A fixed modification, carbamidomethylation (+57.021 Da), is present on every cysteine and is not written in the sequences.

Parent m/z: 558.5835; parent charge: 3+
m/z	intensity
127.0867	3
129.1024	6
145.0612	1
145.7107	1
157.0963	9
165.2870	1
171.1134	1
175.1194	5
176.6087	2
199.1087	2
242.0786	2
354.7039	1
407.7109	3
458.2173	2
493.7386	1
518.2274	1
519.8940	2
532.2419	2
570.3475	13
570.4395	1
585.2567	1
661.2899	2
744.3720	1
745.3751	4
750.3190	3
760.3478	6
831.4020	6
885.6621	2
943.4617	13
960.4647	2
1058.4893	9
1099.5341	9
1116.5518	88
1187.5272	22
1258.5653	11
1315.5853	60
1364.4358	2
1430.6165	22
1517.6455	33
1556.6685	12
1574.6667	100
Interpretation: VGSDGAEDEEDARAPR
Conf.: high
Modified residues: none; Theoretical neutral mass: 1672.7289 Da; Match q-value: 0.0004; Observed mass: 1672.729 Da
Explained peaks:
127.0867	3	?
129.1024	6	a_2
145.0612	1	int. GS
145.7107	1	?
157.0963	9	b_2
165.2870	1	?
171.1134	1	?
175.1194	5	y_1
176.6087	2	?
199.1087	2	?
242.0786	2	?
354.7039	1	?
407.7109	3	y_7^2
458.2173	2	?
493.7386	1	?
518.2274	1	?
519.8940	2	?
532.2419	2	?
570.3475	13	y_5
570.4395	1	?
585.2567	1	y_10-H2O^2
661.2899	2	?
744.3720	1	?
745.3751	4	?
750.3190	3	b_15^2
760.3478	6	?
831.4020	6	?
885.6621	2	?
943.4617	13	y_8
960.4647	2	?
1058.4893	9	y_9
1099.5341	9	?
1116.5518	88	?
1187.5272	22	y_10
1258.5653	11	y_11
1315.5853	60	y_12
1364.4358	2	?
1430.6165	22	y_13
1517.6455	33	y_14
1556.6685	12	y_15-H2O
1574.6667	100	y_15

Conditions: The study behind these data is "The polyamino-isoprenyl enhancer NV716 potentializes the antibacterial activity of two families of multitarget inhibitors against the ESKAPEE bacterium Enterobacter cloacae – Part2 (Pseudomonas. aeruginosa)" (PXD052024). The biological material was derived from Pseudomonas aeruginosa BWHPSA046. Recorded for this sample: strain: PAO1; material: total cell lysate; extract: streptavidin enrichment of desthiobiotin-clicked proteins. Protease: trypsin. Instrument of acquisition: Q Exactive Plus. The peak lists were processed by MaxQuant, which moves fragments of known charge to their 1+ m/z.